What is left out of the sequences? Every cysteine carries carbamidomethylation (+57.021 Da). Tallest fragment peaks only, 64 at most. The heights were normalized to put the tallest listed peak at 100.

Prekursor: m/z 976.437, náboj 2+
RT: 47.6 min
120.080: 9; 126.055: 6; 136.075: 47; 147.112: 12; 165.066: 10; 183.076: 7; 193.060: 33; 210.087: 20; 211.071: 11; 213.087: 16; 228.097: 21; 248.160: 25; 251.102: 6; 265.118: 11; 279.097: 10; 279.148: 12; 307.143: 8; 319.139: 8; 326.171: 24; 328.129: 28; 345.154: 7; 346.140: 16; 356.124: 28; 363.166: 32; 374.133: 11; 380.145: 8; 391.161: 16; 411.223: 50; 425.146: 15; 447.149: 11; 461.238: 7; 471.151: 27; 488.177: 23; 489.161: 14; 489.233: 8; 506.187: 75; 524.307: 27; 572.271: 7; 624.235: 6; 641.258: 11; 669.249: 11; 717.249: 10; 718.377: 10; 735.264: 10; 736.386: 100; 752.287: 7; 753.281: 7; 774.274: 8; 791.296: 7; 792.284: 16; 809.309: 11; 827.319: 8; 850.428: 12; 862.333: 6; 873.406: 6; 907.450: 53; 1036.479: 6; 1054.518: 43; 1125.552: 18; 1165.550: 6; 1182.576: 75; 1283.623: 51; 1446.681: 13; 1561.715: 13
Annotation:
m/z 120.080: Imm-F
m/z 136.075: Imm-Y
m/z 147.112: y1
m/z 210.087: b2-H2O
m/z 211.071: b2-NH3
m/z 213.087: int(PD)
m/z 228.097: b2
m/z 248.160: y2
m/z 251.102: int(YD-CO)
m/z 265.118: int(YT)
m/z 279.097: int(YD)
m/z 319.139: int(FGN)
m/z 326.171: int(PDI)
m/z 363.166: a3
m/z 374.133: b3-NH3
m/z 380.145: int(DYT)
m/z 391.161: b3
m/z 411.223: y3
m/z 488.177: b4-H2O
m/z 489.161: b4-NH3
m/z 489.233: int(PDIY)
m/z 506.187: b4
m/z 524.307: y4
m/z 641.258: a5
m/z 669.249: b5
m/z 718.377: y6-H2O
m/z 736.386: y6
m/z 752.287: b6-H2O
m/z 809.309: b7-H2O
m/z 827.319: b7
m/z 850.428: y7
m/z 907.450: y8
m/z 1054.518: y9
m/z 1125.552: y10
m/z 1165.550: y11-NH3
m/z 1182.576: y11
m/z 1283.623: y12
m/z 1446.681: y13
m/z 1561.715: y14
Call: [Acetyl]-QGYDYTGAFGNPDIYTK
Certainty: doubtful
Observed mass: 1950.859 Da

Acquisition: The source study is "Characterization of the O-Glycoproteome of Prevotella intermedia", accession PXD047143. Sample source (organism): Prevotella intermedia ATCC 25611 = DSM 20706. Sample conditions: strain: ATCC 25611. Protein cleavage by trypsin. The measurements were made on Orbitrap Fusion Lumos.